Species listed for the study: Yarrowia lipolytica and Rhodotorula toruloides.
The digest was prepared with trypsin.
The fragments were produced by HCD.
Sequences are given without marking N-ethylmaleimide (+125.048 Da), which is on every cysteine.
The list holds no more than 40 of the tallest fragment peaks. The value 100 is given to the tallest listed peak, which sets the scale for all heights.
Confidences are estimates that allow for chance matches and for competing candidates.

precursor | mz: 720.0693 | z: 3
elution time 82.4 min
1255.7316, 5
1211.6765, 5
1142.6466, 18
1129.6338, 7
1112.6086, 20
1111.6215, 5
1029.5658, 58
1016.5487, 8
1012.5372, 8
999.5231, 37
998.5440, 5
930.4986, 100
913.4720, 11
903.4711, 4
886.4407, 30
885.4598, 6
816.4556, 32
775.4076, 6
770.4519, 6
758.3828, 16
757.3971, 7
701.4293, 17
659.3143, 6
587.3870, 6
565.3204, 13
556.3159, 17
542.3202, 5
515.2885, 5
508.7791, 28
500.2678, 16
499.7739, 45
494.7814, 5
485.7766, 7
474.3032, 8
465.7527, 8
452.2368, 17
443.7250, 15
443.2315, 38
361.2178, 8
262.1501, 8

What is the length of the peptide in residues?
Length: 19 residues.

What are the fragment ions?
y2 262.1501
y3 361.2178
y4 474.3032
y5 587.3870
y6 701.4293
y7 816.4556
y8 930.4986
y8^2+ 465.7527
y9 1029.5658
y9^2+ 515.2885
y10 1142.6466
y11 1255.7316
b7 775.4076
b8 903.4711
b8^2+ 452.2368
b9 1016.5487
b9^2+ 508.7791
b10 1129.6338
b10^2+ 565.3204
y8-NH3 913.4720
y9-NH3 1012.5372
b6-NH3 659.3143
b7-H2O 757.3971
b7-NH3 758.3828
b8-H2O 885.4598
b8-NH3 886.4407
b8-H2O^2+ 443.2315
b8-NH3^2+ 443.7250
b9-H2O 998.5440
b9-NH3 999.5231
b9-H2O^2+ 499.7739
b9-NH3^2+ 500.2678
b10-H2O 1111.6215
b10-NH3 1112.6086
b10-H2O^2+ 556.3159
b11-NH3 1211.6765

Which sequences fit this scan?
QPLEHAVQLLVNDNLLVSR
Confidence in the match: 99%

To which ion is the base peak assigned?
At m/z 930.4986: y8, corresponding to the last 8 residues (NDNLLVSR), charge 1+.